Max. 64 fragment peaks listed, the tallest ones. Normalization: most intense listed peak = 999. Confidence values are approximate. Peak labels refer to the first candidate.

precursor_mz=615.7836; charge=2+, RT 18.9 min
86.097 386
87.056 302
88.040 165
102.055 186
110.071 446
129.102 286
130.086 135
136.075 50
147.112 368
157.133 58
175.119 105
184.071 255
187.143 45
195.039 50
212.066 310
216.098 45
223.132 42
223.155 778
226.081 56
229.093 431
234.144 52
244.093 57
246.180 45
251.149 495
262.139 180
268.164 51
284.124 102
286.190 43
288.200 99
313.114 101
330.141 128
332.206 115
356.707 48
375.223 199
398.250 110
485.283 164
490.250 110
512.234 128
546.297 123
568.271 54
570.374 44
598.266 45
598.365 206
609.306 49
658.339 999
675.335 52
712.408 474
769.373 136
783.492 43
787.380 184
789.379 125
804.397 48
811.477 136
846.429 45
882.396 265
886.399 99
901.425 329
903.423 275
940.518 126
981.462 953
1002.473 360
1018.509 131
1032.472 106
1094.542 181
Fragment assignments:
L/I immonium: 86.097
a1: 87.056
D immonium: 88.040
E immonium: 102.055
y1-18: 129.102
y1-17: 130.086
y1: 147.112
b2-17: 212.066
b2: 229.093
y2: 262.139
internal PAD: 284.124
b3-17: 313.114
b3: 330.141
y3: 375.223
y4: 490.250
internal PADLD: 512.234
y6: 658.339
y7-18: 769.373
y7: 787.380
y8: 901.425
y9: 1002.473
Putative peptide: NNTNEPADLDK (99%)
Error: +0.2 ppm
Bond coverage: 8 of 10
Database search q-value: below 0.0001
Neutral mass: 1229.553 Da
Stretches of unproven order: P6-A7
Likely co-fragmented peptide: RLQSINVENNEENRK, charge 3, m/z 614.99; its peaks: b3 398.250, b4 485.283, y4 546.297, b5 598.365, b6 712.408, y6 789.379, b7 811.477, y7 903.423, b8 940.518, y8 1032.472

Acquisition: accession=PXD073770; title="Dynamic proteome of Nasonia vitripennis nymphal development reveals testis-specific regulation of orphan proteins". Sampled organism(s): Nasonia vitripennis. The digest was prepared with trypsin. These spectra were measured on Q Exactive HF.